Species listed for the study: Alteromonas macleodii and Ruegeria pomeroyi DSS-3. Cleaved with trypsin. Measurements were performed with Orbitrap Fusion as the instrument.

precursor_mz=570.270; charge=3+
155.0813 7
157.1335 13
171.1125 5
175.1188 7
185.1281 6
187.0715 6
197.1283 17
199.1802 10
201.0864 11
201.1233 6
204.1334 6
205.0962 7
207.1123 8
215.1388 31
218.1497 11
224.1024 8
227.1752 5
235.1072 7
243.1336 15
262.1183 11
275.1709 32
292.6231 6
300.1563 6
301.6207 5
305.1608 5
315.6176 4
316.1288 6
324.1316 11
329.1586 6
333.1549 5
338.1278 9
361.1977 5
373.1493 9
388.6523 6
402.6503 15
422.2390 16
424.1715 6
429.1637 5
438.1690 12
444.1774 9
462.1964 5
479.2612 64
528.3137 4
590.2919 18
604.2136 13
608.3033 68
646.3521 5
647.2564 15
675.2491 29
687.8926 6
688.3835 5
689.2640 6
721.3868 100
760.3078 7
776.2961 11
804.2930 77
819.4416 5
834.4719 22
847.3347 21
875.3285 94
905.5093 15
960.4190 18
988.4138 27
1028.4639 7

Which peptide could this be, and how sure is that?
DGRDC[Carbamidomethyl]AEAILEGFGAK
Estimated confidence: high, 99%

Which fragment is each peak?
{"157.13": "internal AI-CO", "185.13": "internal AI", "187.07": "internal EG", "199.18": "internal IL-CO", "201.09": "internal AE", "201.12": "y(2)-NH3", "205.10": "internal GF", "215.14": "internal LE-CO", "218.15": "y(2)", "227.18": "internal IL", "243.13": "internal LE", "262.12": "internal GFG", "275.17": "y(3)", "300.16": "internal LEG", "329.16": "b(3)", "333.15": "internal GFGA", "338.13": "b(6) 2+", "361.20": "y(7) 2+", "402.65": "b(7) 2+", "422.24": "y(4)", "429.16": "b(8)-H2O 2+", "438.17": "b(8) 2+", "479.26": "y(5)", "590.29": "y(6)-H2O", "604.21": "b(5)", "608.30": "y(6)", "647.26": "a(6)", "675.25": "b(6)", "721.39": "y(7)", "776.30": "a(7)", "804.29": "b(7)", "834.47": "y(8)", "847.33": "a(8)", "875.33": "b(8)", "905.51": "y(9)", "960.42": "a(9)", "988.41": "b(9)"}

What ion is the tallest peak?
For m/z 721.3868, the assignment is y(7): the last 7 residues (LEGFGAK), charge 1+.

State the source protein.
Glutamate synthase, small subunit (gltD, Q5LLZ4, Ruegeria pomeroyi), residues 456 to 471.

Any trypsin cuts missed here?
1: after R3.

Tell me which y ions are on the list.
y2, y3, y4, y5, y6, y7, y8 and y9.